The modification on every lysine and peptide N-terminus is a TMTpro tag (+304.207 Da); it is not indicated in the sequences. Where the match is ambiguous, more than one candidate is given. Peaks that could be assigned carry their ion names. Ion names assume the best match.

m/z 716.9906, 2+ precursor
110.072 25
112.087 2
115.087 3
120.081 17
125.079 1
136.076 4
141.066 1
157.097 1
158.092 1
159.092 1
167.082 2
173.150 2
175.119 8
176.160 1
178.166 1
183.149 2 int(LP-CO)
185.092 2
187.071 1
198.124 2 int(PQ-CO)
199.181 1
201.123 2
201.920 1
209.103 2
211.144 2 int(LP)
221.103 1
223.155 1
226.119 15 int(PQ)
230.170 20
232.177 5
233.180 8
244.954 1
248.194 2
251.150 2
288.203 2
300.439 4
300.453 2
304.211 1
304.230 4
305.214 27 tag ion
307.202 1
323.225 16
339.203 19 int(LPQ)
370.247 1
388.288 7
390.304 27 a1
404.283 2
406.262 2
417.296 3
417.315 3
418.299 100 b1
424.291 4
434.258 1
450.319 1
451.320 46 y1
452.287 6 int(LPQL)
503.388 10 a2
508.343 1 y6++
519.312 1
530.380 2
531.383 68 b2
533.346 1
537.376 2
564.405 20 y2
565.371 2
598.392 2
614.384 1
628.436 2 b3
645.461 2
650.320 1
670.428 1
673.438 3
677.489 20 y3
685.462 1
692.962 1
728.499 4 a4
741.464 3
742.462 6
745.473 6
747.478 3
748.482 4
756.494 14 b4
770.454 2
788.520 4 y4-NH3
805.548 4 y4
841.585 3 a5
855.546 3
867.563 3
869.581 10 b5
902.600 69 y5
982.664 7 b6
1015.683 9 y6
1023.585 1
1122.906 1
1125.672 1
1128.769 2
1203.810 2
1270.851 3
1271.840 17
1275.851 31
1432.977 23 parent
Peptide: LLPQLLK, probability 0.99
Modifications: only the fixed ones; Molecular formula: C56[13C]14H123N11[15N]4O15; Calculated monoisotopic mass: 1431.9674 Da; Precursor error: -0.5 ppm; Explained intensity: 64%; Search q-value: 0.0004; Source protein: Arylsulfatase B (ARSB, P15848); Residues: 128-134; Order taken from the database: none

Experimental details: In terms of species, the sample is from Homo sapiens. Proteins were proteolysed with trypsin. Measured on Q Exactive HF-X. Fragment peaks have been charge-reduced to 1+ wherever their charge could be determined.